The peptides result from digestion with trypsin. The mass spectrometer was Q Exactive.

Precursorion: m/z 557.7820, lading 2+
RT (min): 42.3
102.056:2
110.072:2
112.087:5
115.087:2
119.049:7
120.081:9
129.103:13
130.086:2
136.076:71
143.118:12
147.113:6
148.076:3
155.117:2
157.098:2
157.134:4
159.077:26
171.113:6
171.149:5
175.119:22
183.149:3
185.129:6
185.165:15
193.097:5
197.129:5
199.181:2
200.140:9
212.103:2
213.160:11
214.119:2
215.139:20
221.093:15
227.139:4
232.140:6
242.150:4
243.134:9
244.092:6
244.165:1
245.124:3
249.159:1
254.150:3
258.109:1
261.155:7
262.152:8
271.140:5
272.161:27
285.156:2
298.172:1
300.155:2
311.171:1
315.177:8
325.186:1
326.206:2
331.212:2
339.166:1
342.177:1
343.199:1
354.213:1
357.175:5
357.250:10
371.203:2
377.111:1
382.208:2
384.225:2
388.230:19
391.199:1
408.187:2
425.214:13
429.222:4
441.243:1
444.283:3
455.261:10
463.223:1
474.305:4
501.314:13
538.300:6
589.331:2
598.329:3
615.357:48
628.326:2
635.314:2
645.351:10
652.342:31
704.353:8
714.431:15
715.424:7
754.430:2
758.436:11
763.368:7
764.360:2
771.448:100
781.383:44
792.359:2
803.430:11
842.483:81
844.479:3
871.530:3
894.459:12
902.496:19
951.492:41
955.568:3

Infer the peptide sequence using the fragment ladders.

With m/z 557.7820 and charge 2+, the precursor has a neutral mass of 1113.549 Da.

y series, reading in from the C-terminus, initial value water plus a proton (19.018):
y1 175.119: +156.101 = R
y2 262.152: +87.033 = S
y3 425.214: +163.062 = Y
y4 538.300: +113.086 = L/I
y5 652.342: +114.042 = N
y6 781.383: +129.041 = E
y7 894.459: +113.076 = L/I
y8 951.492: +57.033 = G
MH+ - last y ion: 163.06 = Y

From the N-terminus, the b series, with one proton (1.007) as its origin:
b2 221.093: +220.086 = tentatively G + Y, order unknown
b4 463.223: +242.130 = tentatively E + L/I, or K + N, order unknown

The peptide assignment is YGIENLYSR, for which the calculated mass is 1113.545 Da. The masses do not tell L from I, so that choice is not read from the ladders.

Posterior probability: 99%
What each peak is:
- 102.056: E immonium
- 112.087: R-NH3 immonium
- 136.076: Y immonium
- 175.119: y1
- 193.097: a2
- 221.093: b2
- 245.124: y2-NH3
- 262.152: y2
- 300.155: int GIE
- 339.166: int IEN-H2O
- 357.175: int IEN
- 391.199: y6++
- 408.187: y3-NH3
- 425.214: y3
- 463.223: b4
- 538.300: y4
- 635.314: y5-NH3
- 652.342: y5
- 763.368: y6-H2O
- 764.360: y6-NH3
- 781.383: y6
- 894.459: y7
- 951.492: y8
Likely also present: TGLAGVNLGVGR (2+), giving b2 159.077, y2 232.140, b3 272.161, y3 331.212, b4 343.199, y4 388.230, y5 501.314, y6 615.357, y7 714.431, y8 771.448, y9 842.483, y10 955.568